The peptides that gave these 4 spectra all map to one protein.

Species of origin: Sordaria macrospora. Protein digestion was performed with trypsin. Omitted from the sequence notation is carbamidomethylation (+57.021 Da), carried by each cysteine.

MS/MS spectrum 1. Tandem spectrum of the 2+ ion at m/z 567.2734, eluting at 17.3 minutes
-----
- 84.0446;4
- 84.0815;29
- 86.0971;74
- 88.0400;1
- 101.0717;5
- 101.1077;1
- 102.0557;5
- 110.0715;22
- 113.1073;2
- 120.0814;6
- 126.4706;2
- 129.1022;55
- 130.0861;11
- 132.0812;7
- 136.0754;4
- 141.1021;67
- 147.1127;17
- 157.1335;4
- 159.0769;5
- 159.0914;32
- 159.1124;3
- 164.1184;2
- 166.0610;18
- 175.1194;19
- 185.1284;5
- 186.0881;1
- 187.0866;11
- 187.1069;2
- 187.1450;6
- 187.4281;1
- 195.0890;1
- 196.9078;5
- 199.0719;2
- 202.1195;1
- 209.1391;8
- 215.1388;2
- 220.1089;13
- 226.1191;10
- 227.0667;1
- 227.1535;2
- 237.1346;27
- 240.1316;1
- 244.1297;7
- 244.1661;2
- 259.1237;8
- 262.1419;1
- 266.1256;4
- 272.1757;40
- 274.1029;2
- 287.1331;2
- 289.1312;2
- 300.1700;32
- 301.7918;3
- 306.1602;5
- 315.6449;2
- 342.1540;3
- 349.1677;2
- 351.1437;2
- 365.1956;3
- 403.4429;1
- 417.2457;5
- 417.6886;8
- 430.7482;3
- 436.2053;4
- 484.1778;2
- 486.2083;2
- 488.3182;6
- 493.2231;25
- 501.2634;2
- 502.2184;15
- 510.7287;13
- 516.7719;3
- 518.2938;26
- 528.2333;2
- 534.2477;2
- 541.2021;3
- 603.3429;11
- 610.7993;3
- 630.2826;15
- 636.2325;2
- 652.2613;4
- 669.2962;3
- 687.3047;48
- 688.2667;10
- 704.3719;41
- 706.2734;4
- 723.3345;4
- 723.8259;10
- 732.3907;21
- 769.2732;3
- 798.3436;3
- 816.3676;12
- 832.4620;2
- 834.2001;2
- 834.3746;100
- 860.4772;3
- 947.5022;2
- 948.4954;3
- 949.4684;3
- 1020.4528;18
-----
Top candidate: IWFGHGSSDK
How sure: confident, 99%
Peak assignments: 147.1127: y1 | 262.1419: y2 | 349.1677: y3 | 436.2053: y4 | 493.2231: y5 | 630.2826: y6 | 315.6449: y6++ | 687.3047: y7 | 834.3746: y8 | 417.6886: y8++ | 1020.4528: y9 | 510.7287: y9++ | 300.1700: b2 | 129.1022: y1-H2O | 130.0861: y1-NH3 | 244.1297: y2-H2O | 669.2962: y7-H2O | 816.3676: y8-H2O | 502.2184: y9-NH3++ | 272.1757: a2 | 195.0890: internal-GH | 342.1540: internal-FGH | 528.2333: internal-WFGH | 84.0815: imm. K-NH3 | 86.0971: imm. L/I | 88.0400: imm. D | 101.1077: imm. K | 110.0715: imm. H | 120.0814: imm. F | 159.0914: imm. W

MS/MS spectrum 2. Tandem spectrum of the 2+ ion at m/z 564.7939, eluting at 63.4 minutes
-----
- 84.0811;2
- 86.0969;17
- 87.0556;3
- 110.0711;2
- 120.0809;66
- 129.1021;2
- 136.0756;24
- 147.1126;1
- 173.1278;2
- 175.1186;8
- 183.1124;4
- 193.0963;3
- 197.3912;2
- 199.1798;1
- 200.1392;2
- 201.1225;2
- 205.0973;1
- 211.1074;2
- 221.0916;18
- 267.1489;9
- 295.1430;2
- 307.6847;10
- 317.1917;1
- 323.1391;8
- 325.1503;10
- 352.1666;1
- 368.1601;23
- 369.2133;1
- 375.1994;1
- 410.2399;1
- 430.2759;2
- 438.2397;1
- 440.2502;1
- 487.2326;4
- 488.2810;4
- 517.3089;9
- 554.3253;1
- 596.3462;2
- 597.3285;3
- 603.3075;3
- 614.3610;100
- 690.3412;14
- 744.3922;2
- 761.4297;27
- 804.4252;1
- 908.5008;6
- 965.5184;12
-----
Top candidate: YGFFPSLAAR
How sure: confident, 99%
Peak assignments: 175.1186: y1 | 317.1917: y3 | 430.2759: y4 | 517.3089: y5 | 614.3610: y6 | 307.6847: y6++ | 761.4297: y7 | 908.5008: y8 | 965.5184: y9 | 221.0916: b2 | 368.1601: b3 | 596.3462: y6-H2O | 597.3285: y6-NH3 | 193.0963: a2 | 173.1278: internal-SL-CO | 183.1124: internal-SL-H2O | 201.1225: internal-SL | 205.0973: internal-GF | 267.1489: internal-FF-CO | 295.1430: internal-FF | 352.1666: internal-GFF | 369.2133: internal-PSLA | 440.2502: internal-PSLAA | 86.0969: imm. L/I | 120.0809: imm. F | 136.0756: imm. Y

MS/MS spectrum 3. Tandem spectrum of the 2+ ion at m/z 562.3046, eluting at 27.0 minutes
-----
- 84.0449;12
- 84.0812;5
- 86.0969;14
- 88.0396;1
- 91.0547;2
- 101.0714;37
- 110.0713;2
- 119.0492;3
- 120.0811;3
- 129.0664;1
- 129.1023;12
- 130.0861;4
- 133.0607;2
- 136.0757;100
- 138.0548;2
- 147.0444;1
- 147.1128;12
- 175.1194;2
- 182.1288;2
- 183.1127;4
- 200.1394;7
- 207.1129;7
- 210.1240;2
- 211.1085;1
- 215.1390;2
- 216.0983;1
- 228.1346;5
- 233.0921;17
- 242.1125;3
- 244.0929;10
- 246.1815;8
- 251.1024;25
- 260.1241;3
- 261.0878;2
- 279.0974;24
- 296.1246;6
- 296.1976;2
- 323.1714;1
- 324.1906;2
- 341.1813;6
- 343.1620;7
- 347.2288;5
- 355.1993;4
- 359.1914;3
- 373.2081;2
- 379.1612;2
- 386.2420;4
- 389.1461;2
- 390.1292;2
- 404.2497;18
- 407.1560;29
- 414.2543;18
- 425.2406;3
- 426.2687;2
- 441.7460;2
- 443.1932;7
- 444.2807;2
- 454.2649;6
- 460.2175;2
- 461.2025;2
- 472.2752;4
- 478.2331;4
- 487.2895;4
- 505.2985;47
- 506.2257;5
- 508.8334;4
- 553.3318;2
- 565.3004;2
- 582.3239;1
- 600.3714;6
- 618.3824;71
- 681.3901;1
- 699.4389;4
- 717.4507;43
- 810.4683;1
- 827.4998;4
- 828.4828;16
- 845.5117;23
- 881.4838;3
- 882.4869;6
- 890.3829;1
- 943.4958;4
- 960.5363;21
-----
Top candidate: YDQVITGTVK
How sure: confident, 99%
Peak assignments: 147.1128: y1 | 246.1815: y2 | 347.2288: y3 | 404.2497: y4 | 505.2985: y5 | 618.3824: y6 | 717.4507: y7 | 845.5117: y8 | 960.5363: y9 | 279.0974: b2 | 407.1560: b3 | 506.2257: b4 | 129.1023: y1-H2O | 130.0861: y1-NH3 | 386.2420: y4-H2O | 487.2895: y5-H2O | 600.3714: y6-H2O | 699.4389: y7-H2O | 827.4998: y8-H2O | 828.4828: y8-NH3 | 414.2543: y8-H2O++ | 261.0878: b2-H2O | 389.1461: b3-H2O | 390.1292: b3-NH3 | 251.1024: a2 | 379.1612: a3 | 478.2331: a4 | 200.1394: internal-QV-CO | 215.1390: internal-IT | 216.0983: internal-DQ-CO | 228.1346: internal-QV | 242.1125: internal-TGT-H2O | 244.0929: internal-DQ | 260.1241: internal-TGT | 343.1620: internal-DQV | 359.1914: internal-TGTV | 373.2081: internal-ITGT | 84.0449: imm. Q-NH3 | 84.0812: imm. K-NH3 | 86.0969: imm. L/I | 88.0396: imm. D | 101.0714: imm. Q | 136.0757: imm. Y

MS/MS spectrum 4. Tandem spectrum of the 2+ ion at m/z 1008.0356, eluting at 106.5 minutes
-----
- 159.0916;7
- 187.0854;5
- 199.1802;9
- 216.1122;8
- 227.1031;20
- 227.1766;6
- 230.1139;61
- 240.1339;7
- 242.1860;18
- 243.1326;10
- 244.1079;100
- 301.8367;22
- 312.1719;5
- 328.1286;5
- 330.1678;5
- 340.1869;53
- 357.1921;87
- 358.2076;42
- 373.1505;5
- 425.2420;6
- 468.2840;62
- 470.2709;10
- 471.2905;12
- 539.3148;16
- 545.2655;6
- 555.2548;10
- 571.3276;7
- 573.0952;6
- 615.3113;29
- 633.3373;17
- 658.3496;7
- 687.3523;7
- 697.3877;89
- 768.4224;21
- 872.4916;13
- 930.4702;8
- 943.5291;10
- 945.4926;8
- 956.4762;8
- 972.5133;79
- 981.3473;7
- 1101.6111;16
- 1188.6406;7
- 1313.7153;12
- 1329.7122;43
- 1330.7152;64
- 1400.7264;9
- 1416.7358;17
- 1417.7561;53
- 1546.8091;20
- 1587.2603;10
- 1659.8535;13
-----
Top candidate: GWLLESPFIGFAPELKPN
How sure: confident, 99%
Peak assignments: 230.1139: y2 | 358.2076: y3 | 471.2905: y4 | 697.3877: y6 | 768.4224: y7 | 972.5133: y9 | 1329.7122: y12 | 1416.7358: y13 | 244.1079: b2 | 357.1921: b3 | 470.2709: b4 | 930.4702: b8 | 216.1122: a2 | 199.1802: internal-LL-CO | 227.1031: internal-PE | 227.1766: internal-LL | 242.1860: internal-LK | 243.1326: internal-LE | 330.1678: internal-LES | 340.1869: internal-PEL | 468.2840: internal-PELK | 633.3373: internal-PFIGFA | 159.0916: imm. W | 1330.7152: y12 M+1

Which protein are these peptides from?
Serine aminopeptidase S33 domain-containing protein (SMACR_06635, A0A8S8ZP31).

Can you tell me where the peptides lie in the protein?
YGFFPSLAAR (45-54), GWLLESPFIGFAPELKPN (137-154), IWFGHGSSDK (236-245), YDQVITGTVK (256-265).

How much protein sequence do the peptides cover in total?
covered=48; length=313 residues; coverage=15%